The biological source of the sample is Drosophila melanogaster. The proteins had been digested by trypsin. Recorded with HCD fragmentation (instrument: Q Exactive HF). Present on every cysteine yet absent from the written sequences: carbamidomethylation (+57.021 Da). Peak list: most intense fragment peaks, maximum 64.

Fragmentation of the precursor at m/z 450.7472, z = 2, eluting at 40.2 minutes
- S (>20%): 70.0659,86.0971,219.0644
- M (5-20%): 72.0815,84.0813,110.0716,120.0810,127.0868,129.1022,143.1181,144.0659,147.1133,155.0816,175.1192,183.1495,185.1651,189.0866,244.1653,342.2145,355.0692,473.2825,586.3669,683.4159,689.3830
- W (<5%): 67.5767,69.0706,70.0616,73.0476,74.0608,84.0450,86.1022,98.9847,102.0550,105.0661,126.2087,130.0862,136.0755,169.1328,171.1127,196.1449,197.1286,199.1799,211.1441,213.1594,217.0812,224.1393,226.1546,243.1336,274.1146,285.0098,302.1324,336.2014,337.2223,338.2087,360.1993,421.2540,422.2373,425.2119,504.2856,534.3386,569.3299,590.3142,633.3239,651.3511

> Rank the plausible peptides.
GPIELM(+15.99)PK
How sure: high, 99%

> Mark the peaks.
70.07	immonium P
84.05	immonium E-H2O
84.08	immonium K-NH3
86.10	immonium L/I
102.06	immonium E
127.09	a2
129.10	y1-H2O
130.09	y1-NH3
147.11	y1
155.08	b2
183.15	internal-PI-CO
211.14	internal-PI
226.15	y2-H2O
243.13	internal-IE
244.17	y2
422.24	y7^2
504.29	y4
569.33	y5-CH4SO
633.32	y5

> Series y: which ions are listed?
y1, y2, y4, y5 and y7.